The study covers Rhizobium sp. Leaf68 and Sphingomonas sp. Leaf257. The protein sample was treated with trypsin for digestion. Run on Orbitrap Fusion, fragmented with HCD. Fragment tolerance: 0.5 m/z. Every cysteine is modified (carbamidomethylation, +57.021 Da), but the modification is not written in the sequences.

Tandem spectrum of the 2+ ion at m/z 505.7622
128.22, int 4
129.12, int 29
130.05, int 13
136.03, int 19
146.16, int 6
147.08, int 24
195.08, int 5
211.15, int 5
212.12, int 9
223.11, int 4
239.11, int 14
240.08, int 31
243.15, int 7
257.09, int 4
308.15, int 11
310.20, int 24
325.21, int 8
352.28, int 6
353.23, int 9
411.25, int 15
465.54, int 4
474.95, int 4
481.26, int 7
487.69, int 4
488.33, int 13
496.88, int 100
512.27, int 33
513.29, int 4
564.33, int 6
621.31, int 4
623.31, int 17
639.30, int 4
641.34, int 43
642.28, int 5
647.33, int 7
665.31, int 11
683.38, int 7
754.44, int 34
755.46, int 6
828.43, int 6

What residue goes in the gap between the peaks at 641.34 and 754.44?
A residue mass of 113.08, that of leucine or isoleucine (L/I), matches the observed gap of 113.10.

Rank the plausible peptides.
QQIETTYK
Estimated probability: 0.99
Also possible: none close

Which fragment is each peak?
129.12 y1-H2O, 136.03 immonium Y, 147.08 y1, 239.11 b2-H2O, 240.08 b2-NH3, 257.09 b2, 310.20 y2, 352.28 b3-H2O, 353.23 b3-NH3, 411.25 y3, 481.26 b4-H2O, 496.88 p-H2O^2+, 512.27 y4, 513.29 y4 isotope, 623.31 y5-H2O, 641.34 y5, 642.28 y5 isotope, 683.38 b6-H2O, 754.44 y6, 755.46 y6 isotope

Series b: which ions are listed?
b2.

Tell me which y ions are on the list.
y1, y2, y3, y4, y5 and y6.

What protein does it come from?
Outer membrane family protein (NS258_15275, A0A147J5C9, Sphingomonas sanguinis), residues 51 to 58 (other genes whose proteins hold it: 3).